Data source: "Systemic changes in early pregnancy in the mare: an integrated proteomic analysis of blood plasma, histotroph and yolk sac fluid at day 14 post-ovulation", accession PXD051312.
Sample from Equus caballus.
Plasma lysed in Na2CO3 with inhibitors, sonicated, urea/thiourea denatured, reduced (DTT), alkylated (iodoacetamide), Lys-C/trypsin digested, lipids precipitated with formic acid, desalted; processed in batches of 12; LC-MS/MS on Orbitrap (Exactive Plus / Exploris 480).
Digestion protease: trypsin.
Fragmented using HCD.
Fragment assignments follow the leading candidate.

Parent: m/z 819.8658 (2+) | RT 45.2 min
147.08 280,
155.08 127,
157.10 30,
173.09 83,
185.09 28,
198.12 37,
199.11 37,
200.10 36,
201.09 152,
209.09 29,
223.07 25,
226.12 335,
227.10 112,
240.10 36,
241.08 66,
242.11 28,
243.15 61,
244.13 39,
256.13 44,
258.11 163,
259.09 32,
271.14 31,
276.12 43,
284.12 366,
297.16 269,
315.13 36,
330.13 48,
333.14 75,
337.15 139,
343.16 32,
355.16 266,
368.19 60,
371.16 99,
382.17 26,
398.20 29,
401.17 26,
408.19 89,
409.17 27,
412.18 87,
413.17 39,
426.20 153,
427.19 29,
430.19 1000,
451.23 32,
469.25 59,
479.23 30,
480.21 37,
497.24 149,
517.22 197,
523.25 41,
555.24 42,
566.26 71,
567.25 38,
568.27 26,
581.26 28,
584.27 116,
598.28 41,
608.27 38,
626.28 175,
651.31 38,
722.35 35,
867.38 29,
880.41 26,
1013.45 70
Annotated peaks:
- y1 +Q, 147.08
- y2 +E, 276.12
- y3 +G, 333.14
- y4 +P, 430.19
- y5 +S, 517.22
- y10, 1013.45
- b2 +AE, 201.09
- b3 +E, 330.13
- b5 +PQ, 555.24
- b6 +A, 626.28
- y2-18, 258.11
- y2-17, 259.09
- y3-18, 315.13
- y4-18, 412.18
- y4-17, 413.17
- b4-18, 409.17
- b6-18, 608.27
- a2, 173.09
- a6, 598.28
- int. PG, 155.08
- int. SP-28, 157.10
- int. SP, 185.09
- int. PQ-28, 198.12
- int. EP-28, 199.11
- int. QA, 200.10
- int. EP-18, 209.09
- int. PQ, 226.12
- int. EP, 227.10
- int. SPG, 242.11
- int. ASP, 256.13
- int. QAA, 271.14
- int. PGE, 284.12
- int. PQA, 297.16
- int. EPQ-18, 337.15
- int. EPQ, 355.16
- int. SPGE, 371.16
- int. EPQA, 426.20
- int. PEQAA, 497.24
- int. PQAPE, 523.25
- int. PEQAAS, 584.27
- int. PQAPEQ, 651.31
Match: AEEPQAPEQAASPGEQ, probability 0.99
Matched intensity: 85% | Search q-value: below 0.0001 | Source protein: Cilia and flagella associated protein 161 (CFAP161, F7ANL2) | Protein positions: 261-276 | Neutral mass: 1637.717 Da | Order not fixed by the main ion series: A1-E2, P4-Q5, P7-A11